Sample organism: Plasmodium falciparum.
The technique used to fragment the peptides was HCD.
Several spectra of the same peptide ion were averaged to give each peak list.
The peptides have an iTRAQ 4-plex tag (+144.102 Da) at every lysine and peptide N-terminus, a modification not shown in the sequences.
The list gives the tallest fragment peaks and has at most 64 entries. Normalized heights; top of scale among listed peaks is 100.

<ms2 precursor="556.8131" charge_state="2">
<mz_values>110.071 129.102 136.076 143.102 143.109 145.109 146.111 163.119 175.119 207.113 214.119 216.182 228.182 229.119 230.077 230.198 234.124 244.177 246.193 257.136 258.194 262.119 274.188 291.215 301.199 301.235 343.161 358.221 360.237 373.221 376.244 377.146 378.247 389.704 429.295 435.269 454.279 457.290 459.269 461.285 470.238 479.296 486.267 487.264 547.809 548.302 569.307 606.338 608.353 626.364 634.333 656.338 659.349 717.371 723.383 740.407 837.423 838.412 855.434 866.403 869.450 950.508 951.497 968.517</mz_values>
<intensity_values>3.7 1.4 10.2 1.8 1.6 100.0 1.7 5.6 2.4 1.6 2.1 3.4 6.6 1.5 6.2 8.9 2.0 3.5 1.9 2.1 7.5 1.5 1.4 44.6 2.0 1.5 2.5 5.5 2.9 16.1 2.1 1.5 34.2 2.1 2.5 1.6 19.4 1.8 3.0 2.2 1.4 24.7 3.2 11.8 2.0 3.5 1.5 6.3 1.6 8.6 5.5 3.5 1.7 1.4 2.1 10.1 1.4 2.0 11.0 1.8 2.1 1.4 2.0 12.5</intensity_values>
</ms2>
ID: IDNFTSK
Match probability: 99%
Monoisotopic mass: 1111.6117 Da
Explained intensity: 73%
Backbone bonds with an ion: 6 of 6
Residues the ladder does not order: none
Peak annotations: 145.109: intact tag | 146.111: intact tag isotope | 230.077: internal-DN | 230.198: a1 | 234.124: internal-NF-CO | 258.194: b1 | 262.119: internal-NF | 274.188: y1-NH3 | 291.215: y1 | 360.237: y2-H2O | 373.221: b2 | 377.146: internal-DNF | 378.247: y2 | 459.269: a3 | 461.285: y3-H2O | 470.238: b3-NH3 | 479.296: y3 | 487.264: b3 | 547.809: precursor-H2O 2+ | 548.302: precursor-NH3 2+ | 606.338: a4 | 608.353: y4-H2O | 626.364: y4 | 634.333: b4 | 717.371: b5-H2O | 723.383: y5-NH3 | 740.407: y5 | 837.423: y6-H2O | 838.412: y6-NH3 | 855.434: y6